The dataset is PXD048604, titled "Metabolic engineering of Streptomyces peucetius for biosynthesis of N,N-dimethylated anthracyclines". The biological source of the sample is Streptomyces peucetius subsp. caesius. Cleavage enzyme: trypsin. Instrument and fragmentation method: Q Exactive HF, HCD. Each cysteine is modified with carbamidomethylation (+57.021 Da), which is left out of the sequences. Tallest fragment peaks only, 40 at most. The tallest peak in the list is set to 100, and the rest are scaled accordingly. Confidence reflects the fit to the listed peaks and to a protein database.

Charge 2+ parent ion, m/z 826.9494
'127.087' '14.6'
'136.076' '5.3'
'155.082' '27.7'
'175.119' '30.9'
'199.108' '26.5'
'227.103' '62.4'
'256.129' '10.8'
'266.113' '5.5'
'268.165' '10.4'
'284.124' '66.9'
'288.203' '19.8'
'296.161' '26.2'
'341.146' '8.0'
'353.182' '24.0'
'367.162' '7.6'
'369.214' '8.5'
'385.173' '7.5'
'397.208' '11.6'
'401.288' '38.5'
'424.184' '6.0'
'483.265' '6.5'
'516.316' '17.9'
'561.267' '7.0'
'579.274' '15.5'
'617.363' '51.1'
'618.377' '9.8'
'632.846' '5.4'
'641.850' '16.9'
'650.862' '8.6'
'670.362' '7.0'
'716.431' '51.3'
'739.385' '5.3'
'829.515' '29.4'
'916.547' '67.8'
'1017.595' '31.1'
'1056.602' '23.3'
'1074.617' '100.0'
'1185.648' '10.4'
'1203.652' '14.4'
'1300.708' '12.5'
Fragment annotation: y1 (175.119), y2 (288.203), y3 (401.288), y4 (516.316), y5 (617.363), y6 (716.431), y7 (829.515), y8 (916.547), y9 (1017.595), y10 (1074.617), y11 (1203.652), y12 (1300.708), y12^2+ (650.862), b3 (296.161), b4 (353.182), b6 (579.274), y10-H2O (1056.602), y11-H2O (1185.648), y12-H2O^2+ (641.850), y13-H2O^2+ (670.362), b6-H2O (561.267), a2 (155.082), a3 (268.165), internal PE-CO (199.108), internal PE (227.103), internal GPE-H2O (266.113), internal GPE (284.124), internal GPEG (341.146), internal PEGT (385.173), internal LGPE (397.208)
Candidate: (-17.03)-QALGPEGTSLVTDILR, probability 0.99
Modified residues: cyclisation to pyroglutamate on the N-terminus | Elemental formula: C72H121N19O25 | Calculated monoisotopic mass: 1651.8781 Da | Share of listed intensity explained: 91% | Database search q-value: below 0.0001